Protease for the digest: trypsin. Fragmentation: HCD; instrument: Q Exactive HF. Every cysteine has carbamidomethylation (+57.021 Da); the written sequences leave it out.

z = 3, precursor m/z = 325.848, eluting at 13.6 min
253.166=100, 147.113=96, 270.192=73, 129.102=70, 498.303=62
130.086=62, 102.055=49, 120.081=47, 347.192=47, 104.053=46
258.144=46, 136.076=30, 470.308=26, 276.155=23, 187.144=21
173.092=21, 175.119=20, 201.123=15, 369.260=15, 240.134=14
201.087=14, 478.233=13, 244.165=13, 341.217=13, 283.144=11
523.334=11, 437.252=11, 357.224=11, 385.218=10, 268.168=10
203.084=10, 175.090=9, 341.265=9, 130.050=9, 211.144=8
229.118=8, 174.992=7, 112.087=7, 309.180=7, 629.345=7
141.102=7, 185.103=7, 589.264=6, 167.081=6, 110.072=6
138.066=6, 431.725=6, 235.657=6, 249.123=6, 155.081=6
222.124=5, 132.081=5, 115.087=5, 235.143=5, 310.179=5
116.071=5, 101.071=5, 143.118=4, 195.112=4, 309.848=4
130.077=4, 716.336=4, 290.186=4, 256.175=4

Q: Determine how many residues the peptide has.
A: A total of 8 residues.

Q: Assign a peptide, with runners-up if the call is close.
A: LRVEMAEK (0.99)

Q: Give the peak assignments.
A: [(102.055, "imm(E)"), (104.053, "imm(M)"), (112.087, "imm(R-NH3)"), (129.102, "y1-H2O"), (130.086, "y1-NH3"), (147.113, "y1"), (173.092, "internal-AE-CO"), (175.090, "internal-MA-CO"), (201.087, "internal-AE"), (201.123, "internal-VE-CO"), (203.084, "internal-MA"), (229.118, "internal-VE"), (253.166, "b2-NH3"), (256.175, "internal-RV"), (258.144, "y2-H2O"), (270.192, "b2"), (276.155, "y2"), (341.265, "a3"), (347.192, "y3"), (369.260, "b3"), (385.218, "internal-RVE"), (431.725, "y7^2"), (470.308, "a4"), (478.233, "y4"), (498.303, "b4"), (589.264, "y5-H2O"), (629.345, "b5")]

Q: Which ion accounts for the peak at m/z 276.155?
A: The peak at m/z 276.155 is the ion y2, which here means the last 2 residues (EK), charge 1+.

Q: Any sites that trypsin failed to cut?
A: 1 in total, after R2.

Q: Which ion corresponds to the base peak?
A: mz=253.166; ion=b2-NH3; description=the first 2 residues (LR), charge 1+ after loss of ammonia